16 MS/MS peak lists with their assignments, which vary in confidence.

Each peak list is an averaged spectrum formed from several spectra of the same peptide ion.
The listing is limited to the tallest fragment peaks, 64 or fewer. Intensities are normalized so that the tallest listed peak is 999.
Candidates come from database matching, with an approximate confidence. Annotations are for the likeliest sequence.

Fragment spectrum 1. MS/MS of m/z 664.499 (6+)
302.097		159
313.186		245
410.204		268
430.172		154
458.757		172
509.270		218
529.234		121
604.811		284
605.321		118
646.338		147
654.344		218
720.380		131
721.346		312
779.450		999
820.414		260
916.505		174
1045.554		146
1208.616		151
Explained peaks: y7 (779.450); y8 (916.505); y8++ (458.757); y9 (1045.554); y10 (1208.616); y10++ (604.811); y11++ (654.344); b3 (313.186); internal-DDA (302.097); internal-YEH (430.172); internal-VYEH (529.234); y10++ isotope (605.321)
Possible identities: {"ALQLIEMLNEHHIHGLMYVDDAMVYEHPTGHVIR": "tentative, 60%"}

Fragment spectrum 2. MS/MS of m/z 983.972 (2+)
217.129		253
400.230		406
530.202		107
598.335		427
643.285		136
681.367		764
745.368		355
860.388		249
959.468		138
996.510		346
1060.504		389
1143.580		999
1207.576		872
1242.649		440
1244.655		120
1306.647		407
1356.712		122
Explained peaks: y4 (400.230); y6 (598.335); y7 (745.368); y8 (860.388); y9 (959.468); y10 (1060.504); y11 (1207.576); y12 (1306.647); y7-CH4SO (681.367); y10-CH4SO (996.510); y11-CH4SO (1143.580); y12-CH4SO (1242.649); b6-H2O (530.202); b7-H2O (643.285)
Possible identities: {"AAGC(cam)STLVFTVDM(ox)PTPGAR": "fairly confident, 90%"}

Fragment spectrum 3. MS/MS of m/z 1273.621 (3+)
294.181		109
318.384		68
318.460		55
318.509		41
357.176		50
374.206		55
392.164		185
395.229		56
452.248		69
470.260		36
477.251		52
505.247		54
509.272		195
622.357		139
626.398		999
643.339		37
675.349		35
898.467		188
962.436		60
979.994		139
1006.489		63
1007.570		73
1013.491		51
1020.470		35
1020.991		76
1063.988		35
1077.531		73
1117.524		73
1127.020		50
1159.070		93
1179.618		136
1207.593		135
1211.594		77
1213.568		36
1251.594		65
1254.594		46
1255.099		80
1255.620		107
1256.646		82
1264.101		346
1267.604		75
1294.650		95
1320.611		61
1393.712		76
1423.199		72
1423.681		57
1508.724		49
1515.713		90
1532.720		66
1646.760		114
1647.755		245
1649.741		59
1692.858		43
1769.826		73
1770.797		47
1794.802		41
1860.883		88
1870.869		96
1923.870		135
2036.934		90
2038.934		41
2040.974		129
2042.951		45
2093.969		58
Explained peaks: y8 (1007.570); y10 (1179.618); y11 (1294.650); y12 (1393.712); y15 (1692.858); y17++ (979.994); y27++ (1508.724); y33+++ (1211.594); b4 (357.176); b5 (470.260); b15 (1515.713); b16 (1646.760); b18 (1860.883); b20++ (1063.988); b23++ (1213.568); b25++ (1320.611); b5-H2O (452.248); b24-NH3++ (1254.594); precursor-H2O+++ (1267.604); b24-NH3++ isotope (1255.099); b24-NH3++ 2nd isotope (1255.620)
Possible identities: {"ADLGIAFDGDGDRVIMVDHEGNKVDGDQIMYIIAR": "fairly confident, 90%"}

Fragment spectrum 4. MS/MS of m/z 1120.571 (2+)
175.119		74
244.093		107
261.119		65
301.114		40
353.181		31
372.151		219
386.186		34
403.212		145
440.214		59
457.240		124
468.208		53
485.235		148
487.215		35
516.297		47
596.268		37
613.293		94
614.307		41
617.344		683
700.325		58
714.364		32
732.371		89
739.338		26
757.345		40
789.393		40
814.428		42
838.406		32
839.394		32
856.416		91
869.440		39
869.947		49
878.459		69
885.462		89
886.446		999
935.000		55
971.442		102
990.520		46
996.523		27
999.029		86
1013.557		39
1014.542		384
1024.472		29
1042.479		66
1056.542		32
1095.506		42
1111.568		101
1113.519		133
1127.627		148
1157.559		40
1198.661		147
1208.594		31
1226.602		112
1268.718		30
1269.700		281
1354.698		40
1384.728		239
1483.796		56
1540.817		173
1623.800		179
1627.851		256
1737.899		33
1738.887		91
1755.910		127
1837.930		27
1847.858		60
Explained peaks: y1 (175.119); y3 (403.212); y4 (516.297); y5 (617.344); y6 (732.371); y7 (789.393); y8 (886.446); y9 (1014.542); y10 (1127.627); y11 (1198.661); y12 (1269.700); y13 (1384.728); y14 (1483.796); y15 (1540.817); y16 (1627.851); y16++ (814.428); y17 (1755.910); y17++ (878.459); y18++ (935.000); y19++ (999.029); y20++ (1056.542); b3 (244.093); b4 (372.151); b5 (485.235); b6 (613.293); b7 (700.325); b8 (757.345); b9 (856.416); b10 (971.442); b11 (1042.479); b12 (1113.519); b13 (1226.602); b14 (1354.698); b17 (1623.800); b19 (1837.930); y3-NH3 (386.186); y6-H2O (714.364); y9-H2O (996.523); y17-H2O (1737.899); y17-NH3 (1738.887); y17-NH3++ (869.947); y19-NH3++ (990.520); b5-NH3 (468.208); b6-NH3 (596.268); b8-H2O (739.338); b9-H2O (838.406); b9-NH3 (839.394); b11-H2O (1024.472); b12-H2O (1095.506); b13-H2O (1208.594); a5 (457.240); precursor-H2O++ (1111.568); internal-GDQ (301.114)
Possible identities: {"AGDQIQSGVDAAIKPGN(deam)TLPMR": "confident, 99%"}

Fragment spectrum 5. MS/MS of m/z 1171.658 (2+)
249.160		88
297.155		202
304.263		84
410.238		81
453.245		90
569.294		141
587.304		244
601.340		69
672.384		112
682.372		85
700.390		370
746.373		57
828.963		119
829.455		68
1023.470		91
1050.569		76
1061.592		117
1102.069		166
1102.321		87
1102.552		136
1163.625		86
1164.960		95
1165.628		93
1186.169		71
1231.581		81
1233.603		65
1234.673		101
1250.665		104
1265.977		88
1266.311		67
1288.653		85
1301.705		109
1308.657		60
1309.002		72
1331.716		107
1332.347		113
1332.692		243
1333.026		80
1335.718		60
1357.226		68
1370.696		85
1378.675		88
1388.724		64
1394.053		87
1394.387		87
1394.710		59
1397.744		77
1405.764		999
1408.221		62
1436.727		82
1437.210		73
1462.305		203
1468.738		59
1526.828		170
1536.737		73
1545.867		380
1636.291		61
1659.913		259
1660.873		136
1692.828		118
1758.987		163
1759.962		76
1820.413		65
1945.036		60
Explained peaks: y10 (1050.569); y11 (1163.625); y12 (1234.673); y13 (1335.718); y15 (1545.867); y16 (1659.913); y17 (1758.987); y19 (1945.036); y17 isotope (1759.962)
Possible identities: {"AGVGISVVNPLTALDYAASGLVVR": "fairly confident, 90%"}

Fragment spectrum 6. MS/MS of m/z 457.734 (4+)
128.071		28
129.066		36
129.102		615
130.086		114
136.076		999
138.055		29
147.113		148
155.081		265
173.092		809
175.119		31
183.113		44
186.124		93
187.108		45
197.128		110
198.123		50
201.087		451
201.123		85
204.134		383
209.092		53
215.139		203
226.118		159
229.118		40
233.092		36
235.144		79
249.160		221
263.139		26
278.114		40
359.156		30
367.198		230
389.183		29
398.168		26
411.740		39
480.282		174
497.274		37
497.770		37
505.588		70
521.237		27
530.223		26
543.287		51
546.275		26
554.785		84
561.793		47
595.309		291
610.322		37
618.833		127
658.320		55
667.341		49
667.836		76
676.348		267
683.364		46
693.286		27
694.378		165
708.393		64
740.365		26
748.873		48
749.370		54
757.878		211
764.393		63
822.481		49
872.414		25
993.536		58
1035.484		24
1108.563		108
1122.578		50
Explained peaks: y1 (147.113); y2 (204.134); y3 (367.198); y4 (480.282); y5 (595.309); y6 (694.378); y7++ (411.740); y9 (993.536); y9++ (497.274); y10 (1108.563); y10++ (554.785); y11++ (618.833); y12++ (676.348); y13++ (757.878); y13+++ (505.588); y14+++ (543.287); b2 (201.087); y1-H2O (129.102); y1-NH3 (130.086); y2-H2O (186.124); y2-NH3 (187.108); y10-NH3++ (546.275); y11-NH3++ (610.322); y12-H2O++ (667.341); y12-NH3++ (667.836); y13-H2O++ (748.873); y13-NH3++ (749.370); a2 (173.092); internal-DL-CO (201.123); internal-DL (229.118); internal-N(deam)KD (359.156); Y immonium (136.076); y9++ isotope (497.770)
Possible identities: {"AEIYN(deam)KDGNKVDLYGK": "confident, 99%"}

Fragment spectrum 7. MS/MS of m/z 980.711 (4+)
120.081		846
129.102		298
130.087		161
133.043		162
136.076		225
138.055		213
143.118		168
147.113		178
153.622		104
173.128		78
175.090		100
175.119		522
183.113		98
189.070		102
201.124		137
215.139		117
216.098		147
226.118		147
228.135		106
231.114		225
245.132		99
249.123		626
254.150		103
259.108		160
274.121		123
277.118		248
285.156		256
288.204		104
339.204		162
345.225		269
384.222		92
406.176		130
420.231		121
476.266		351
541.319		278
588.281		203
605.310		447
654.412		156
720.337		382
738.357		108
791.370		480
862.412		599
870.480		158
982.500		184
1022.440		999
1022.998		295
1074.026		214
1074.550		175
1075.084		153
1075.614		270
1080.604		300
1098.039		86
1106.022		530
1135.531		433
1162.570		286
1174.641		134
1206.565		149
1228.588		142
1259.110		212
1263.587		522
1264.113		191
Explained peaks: y1 (175.119); y2 (288.204); y3 (345.225); y4 (476.266); y5 (605.310); y6 (720.337); y7 (791.370); y8 (862.412); y9 (1022.440); y10 (1135.531); y11 (1206.565); y12 (1263.587); b5 (588.281); b20++ (1106.022); b21++ (1162.570); internal-LS-CO (173.128); internal-LS-H2O (183.113); internal-MG (189.070); internal-LS (201.124); internal-SQ (216.098); internal-QP (226.118); internal-IM (245.132); internal-LC(cam) (274.121); F immonium (120.081); C(cam) immonium (133.043)
Possible identities: {"AM(ox)QQILSQPHRPTAVFC(cam)GGDIMAMGALC(cam)AADEMGLR": "fairly confident, 90%"}

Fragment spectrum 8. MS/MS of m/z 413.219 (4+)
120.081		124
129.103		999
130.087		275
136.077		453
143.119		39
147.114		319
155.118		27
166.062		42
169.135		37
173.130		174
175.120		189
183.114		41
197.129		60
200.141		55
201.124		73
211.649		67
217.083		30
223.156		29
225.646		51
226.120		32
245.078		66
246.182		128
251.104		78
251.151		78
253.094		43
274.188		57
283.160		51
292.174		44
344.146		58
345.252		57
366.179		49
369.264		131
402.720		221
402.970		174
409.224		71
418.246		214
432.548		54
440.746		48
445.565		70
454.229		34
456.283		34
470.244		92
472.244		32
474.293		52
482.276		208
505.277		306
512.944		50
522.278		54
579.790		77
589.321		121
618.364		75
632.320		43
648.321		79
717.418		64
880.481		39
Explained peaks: y1 (147.114); y2 (246.182); y3 (345.252); y3++ (173.130); y4 (474.293); y5 (589.321); y6 (717.418); y7 (880.481); y7++ (440.746); y8++ (522.278); y9++ (579.790); y10++ (648.321); y10+++ (432.548); y11+++ (470.244); y12+++ (512.944); y1-H2O (129.103); y1-NH3 (130.087); y4-H2O (456.283); internal-DEV (344.146); internal-LHD (366.179); internal-KDEV (472.244); Y immonium (136.077)
Possible identities: {"(ac)-AKLHDYYKDEVVK": "confident, 99%"}

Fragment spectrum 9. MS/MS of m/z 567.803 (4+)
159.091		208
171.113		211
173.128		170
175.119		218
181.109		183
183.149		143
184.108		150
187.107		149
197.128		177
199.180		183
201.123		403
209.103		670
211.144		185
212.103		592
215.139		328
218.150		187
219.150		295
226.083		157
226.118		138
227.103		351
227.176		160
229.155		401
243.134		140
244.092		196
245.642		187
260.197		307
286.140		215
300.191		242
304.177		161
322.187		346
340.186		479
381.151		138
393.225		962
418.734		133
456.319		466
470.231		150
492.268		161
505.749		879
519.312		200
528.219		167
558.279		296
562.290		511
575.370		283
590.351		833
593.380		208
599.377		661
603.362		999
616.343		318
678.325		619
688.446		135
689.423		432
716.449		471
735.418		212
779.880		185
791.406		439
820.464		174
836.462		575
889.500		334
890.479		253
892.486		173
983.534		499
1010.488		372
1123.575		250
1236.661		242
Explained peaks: y2 (218.150); y5 (519.312); y6 (590.351); y7 (689.423); y8 (820.464); b2 (209.103); b9++ (470.231); b10 (1010.488); b10++ (505.749); b11 (1123.575); b11++ (562.290); b12 (1236.661); y2-NH3 (201.123); a2 (181.109)
Possible identities: {"AHVKGESTEALLPN(deam)MVATSLAK": "fairly confident, 90%"}

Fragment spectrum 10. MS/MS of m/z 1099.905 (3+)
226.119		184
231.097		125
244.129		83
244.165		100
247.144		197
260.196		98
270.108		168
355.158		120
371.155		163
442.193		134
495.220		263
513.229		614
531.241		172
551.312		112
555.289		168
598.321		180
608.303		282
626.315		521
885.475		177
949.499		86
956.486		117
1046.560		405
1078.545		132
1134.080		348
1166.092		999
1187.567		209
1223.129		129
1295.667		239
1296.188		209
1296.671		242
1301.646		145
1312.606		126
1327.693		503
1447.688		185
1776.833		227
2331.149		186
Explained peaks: y4 (551.312); y10 (1187.567); y12 (1447.688); y15 (1776.833); y21 (2331.149); y21++ (1166.092); y24++ (1327.693); b3 (244.129); b6 (531.241); y21-CH4SO++ (1134.080); b3-H2O (226.119); b4-H2O (355.158); b6-H2O (513.229); b7-H2O (626.315); b11-H2O (1046.560); internal-TE (231.097)
Possible identities: {"AATEGTIPLIPGISTVSELM(ox)LGMDYGLKEFK": "fairly confident, 85%", "AATEGTIPLIPGISTVSELMLGM(ox)DYGLKEFK": "doubtful, 5%"}

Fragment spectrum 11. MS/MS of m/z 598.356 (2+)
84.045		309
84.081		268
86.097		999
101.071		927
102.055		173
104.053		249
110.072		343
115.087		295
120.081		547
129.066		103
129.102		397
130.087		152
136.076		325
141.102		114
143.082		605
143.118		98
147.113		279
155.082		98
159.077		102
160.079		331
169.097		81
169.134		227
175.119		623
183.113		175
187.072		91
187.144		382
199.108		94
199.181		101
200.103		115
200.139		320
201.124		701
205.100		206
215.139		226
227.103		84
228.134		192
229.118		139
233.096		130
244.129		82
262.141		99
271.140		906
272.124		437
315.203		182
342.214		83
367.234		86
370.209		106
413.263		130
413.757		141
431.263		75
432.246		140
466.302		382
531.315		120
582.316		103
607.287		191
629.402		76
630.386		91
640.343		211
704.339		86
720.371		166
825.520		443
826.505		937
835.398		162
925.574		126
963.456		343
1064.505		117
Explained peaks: y1 (147.113); y2 (262.141); y4 (432.246); y5 (531.315); y6 (630.386); y8 (826.505); y8++ (413.757); y9 (925.574); b2 (143.082); b3 (271.140); b4 (370.209); y1-H2O (129.102); y1-NH3 (130.087); y2-H2O (244.129); a2 (115.087); a4 (342.214); internal-PVVVA (466.302); Q-NH3 immonium (84.045); K-NH3 immonium (84.081); Q immonium (101.071)
Possible identities: {"AAQVPVVVAVN(deam)K": "confident, 99%"}

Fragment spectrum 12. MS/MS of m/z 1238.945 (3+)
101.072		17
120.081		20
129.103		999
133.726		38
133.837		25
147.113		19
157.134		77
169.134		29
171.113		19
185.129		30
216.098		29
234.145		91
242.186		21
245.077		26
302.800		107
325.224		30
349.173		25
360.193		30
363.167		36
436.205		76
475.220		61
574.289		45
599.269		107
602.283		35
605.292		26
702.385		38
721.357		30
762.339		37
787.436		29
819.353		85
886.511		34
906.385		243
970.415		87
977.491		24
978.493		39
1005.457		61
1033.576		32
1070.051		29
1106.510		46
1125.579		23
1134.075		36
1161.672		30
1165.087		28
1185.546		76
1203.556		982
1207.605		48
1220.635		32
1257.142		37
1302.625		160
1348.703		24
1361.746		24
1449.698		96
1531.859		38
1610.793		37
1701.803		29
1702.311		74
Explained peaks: y1 (147.113); y2 (234.145); y3 (349.173); y4 (436.205); y5 (599.269); y6 (762.339); y7 (819.353); y8 (906.385); y9 (1005.457); y10 (1106.510); y11 (1203.556); y11++ (602.283); y12 (1302.625); y13 (1449.698); y30++ (1701.803); b2 (185.129); b7 (787.436); b8 (886.511); b9 (1033.576); b10 (1161.672); b12 (1361.746); b14 (1531.859); y1-H2O (129.103); y11-H2O (1185.546); a2 (157.134); internal-GI (171.113); internal-SQ (216.098); internal-IK (242.186); internal-DE (245.077); internal-KPV (325.224); internal-PVY (360.193); internal-SQF (363.167); internal-PVYD (475.220); internal-PVYDV (574.289); internal-PTVSGY (605.292); internal-PVYDVF (721.357); Q immonium (101.072); F immonium (120.081); y30++ isotope (1702.311)
Possible identities: {"AIKPVYDVFKEAGIQFDESQFVPTVSGYYSDSK": "confident, 99%"}

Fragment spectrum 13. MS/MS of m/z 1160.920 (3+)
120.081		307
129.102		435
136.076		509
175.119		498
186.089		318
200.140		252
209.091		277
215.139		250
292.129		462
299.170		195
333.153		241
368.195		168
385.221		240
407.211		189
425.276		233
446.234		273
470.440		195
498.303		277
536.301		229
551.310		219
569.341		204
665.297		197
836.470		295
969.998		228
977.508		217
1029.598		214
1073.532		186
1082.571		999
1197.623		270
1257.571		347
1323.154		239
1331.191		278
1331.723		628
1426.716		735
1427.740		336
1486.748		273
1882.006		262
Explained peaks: y1 (175.119); y4 (446.234); y13 (1426.716); b2 (200.140); b4 (385.221); b5 (498.303); b6 (569.341); b4-NH3 (368.195); internal-NAL (299.170); y13 isotope (1427.740)
Possible identities: {"AKNALATIAQAQEESLGDN(deam)KPADDLLNLEGVDR": "tentative, 45%", "AKNALATIAQAQEESLGDNKPADDLLN(deam)LEGVDR": "doubtful, 10%"}

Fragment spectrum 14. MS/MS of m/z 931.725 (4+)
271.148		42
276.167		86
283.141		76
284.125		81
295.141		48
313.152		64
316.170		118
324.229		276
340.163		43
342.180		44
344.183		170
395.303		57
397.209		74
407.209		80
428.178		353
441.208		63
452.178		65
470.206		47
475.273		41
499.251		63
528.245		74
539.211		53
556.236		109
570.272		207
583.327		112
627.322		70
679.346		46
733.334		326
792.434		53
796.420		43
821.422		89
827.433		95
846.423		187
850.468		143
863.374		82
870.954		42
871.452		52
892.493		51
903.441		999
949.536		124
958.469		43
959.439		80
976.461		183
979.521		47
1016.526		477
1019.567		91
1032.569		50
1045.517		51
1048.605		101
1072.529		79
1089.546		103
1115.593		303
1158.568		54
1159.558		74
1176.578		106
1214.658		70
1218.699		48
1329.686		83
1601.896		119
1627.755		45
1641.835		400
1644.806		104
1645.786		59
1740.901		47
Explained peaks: y2 (276.167); y3 (407.209); y4 (570.272); y5 (733.334); y6 (846.423); y7 (903.441); y8 (1016.526); y9 (1115.593); y10 (1214.658); y11 (1329.686); y14 (1641.835); y14++ (821.422); y15 (1740.901); y15++ (870.954); y18++ (1032.569); b3 (316.170); b8 (863.374); b9 (976.461); b10 (1089.546); b11 (1176.578); b9-NH3 (959.439); b11-H2O (1158.568); b11-NH3 (1159.558); internal-GEP (284.125); internal-PSQ-H2O (295.141); internal-PSQ (313.152); internal-PII (324.229); internal-NNI (342.180); internal-GEPI (397.209); internal-PSQD (428.178); y15++ isotope (871.452)
Possible identities: {"ALMMSTNNILSP(ox)ANGEPIIVPSQDVVLGLYYMTR": "tentative, 60%", "ALMMSTNNILSPANGEP(ox)IIVPSQDVVLGLYYMTR": "doubtful, 35%"}

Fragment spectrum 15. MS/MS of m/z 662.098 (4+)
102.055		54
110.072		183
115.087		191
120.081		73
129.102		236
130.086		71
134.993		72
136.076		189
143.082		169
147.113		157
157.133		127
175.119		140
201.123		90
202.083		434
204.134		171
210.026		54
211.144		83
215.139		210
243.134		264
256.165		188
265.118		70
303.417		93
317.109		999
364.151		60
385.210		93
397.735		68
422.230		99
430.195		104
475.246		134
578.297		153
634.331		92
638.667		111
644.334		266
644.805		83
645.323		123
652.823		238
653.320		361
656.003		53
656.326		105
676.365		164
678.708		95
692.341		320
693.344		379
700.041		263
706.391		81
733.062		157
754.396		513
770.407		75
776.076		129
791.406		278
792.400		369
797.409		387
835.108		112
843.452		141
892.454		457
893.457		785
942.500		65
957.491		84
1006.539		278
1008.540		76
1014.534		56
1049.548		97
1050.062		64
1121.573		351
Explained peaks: y1 (147.113); y5 (578.297); y6 (706.391); y7 (843.452); y7++ (422.230); y17++ (957.491); y17+++ (638.667); y18+++ (676.365); y19++ (1049.548); y19+++ (700.041); y20+++ (754.396); y21+++ (797.409); y22+++ (835.108); y23++++ (644.334); b2 (143.082); b3 (256.165); b4 (385.210); y1-H2O (129.102); y1-NH3 (130.086); b17-NH3++ (893.457); a2 (115.087); internal-EYA (364.151); E immonium (102.055); H immonium (110.072); Y immonium (136.076); y19++ isotope (1050.062)
Possible identities: {"AAIEYAIANDRDSVTLVHKGNIM(ox)K": "fairly confident, 90%"}

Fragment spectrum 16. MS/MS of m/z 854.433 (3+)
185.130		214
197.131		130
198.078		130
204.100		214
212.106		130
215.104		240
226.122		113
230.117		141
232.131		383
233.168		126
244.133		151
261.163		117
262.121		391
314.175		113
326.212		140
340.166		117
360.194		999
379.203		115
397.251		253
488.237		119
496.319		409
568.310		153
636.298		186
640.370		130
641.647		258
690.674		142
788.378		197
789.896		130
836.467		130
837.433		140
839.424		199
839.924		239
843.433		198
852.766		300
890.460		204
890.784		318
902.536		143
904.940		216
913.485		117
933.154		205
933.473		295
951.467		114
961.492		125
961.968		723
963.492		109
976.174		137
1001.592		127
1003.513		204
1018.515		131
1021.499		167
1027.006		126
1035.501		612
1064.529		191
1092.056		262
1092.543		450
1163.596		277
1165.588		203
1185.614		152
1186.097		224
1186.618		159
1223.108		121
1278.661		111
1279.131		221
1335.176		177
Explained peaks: y8 (902.536); y9 (1001.592); b2 (185.130); b3 (314.175); b12++ (636.298); y11-NH3 (1186.618); b20-H2O++ (1035.501); b21-H2O++ (1092.056); b21-NH3++ (1092.543)
Possible identities: {"ALEVADKANPDM(ox)SAMVEGIELTLK": "doubtful, 30%", "ALEVADKANPDMSAM(ox)VEGIELTLK": "doubtful, 30%"}

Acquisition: Biological source: Escherichia coli. Fragmentation = HCD.